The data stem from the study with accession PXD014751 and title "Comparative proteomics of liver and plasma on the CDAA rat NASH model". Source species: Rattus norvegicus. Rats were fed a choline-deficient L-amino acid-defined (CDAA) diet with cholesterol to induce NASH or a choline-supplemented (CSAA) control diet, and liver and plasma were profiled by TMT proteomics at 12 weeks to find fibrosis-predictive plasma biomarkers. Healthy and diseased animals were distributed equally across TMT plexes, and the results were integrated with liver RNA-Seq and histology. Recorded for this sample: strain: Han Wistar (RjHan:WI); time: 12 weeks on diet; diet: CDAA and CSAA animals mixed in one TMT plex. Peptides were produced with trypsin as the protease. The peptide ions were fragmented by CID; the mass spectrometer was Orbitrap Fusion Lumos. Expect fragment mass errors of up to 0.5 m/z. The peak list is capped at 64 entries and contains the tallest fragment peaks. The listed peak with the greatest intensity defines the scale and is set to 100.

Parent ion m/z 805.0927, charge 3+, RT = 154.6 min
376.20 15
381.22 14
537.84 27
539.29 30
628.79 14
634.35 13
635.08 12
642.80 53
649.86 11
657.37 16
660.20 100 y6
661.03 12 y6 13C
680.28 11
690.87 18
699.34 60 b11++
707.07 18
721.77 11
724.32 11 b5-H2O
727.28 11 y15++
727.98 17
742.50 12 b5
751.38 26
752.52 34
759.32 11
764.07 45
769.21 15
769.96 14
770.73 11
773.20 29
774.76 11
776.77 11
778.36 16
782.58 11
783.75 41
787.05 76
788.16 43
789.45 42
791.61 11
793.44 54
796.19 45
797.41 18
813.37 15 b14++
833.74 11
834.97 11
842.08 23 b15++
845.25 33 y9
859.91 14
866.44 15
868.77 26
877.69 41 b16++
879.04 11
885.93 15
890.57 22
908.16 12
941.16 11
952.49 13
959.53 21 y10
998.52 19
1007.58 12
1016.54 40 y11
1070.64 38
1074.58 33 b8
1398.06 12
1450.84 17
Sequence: (+229.16)-GQILTM(+15.99)ANPIIGNGGAPDTTAR [very likely]
Modified residues: a TMT 6/10/11-plex tag on the N-terminus and oxidation on M6
Theoretical neutral mass: 2412.2634 Da
Mass error: -3.0 ppm
Share of listed intensity explained: 27%
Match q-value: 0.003
Protein: Carbamoyl-phosphate synthase [ammonia], mitochondrial (Cps1, P07756)
Protein's organism: Rattus norvegicus
Neutral mass: 2412.256 Da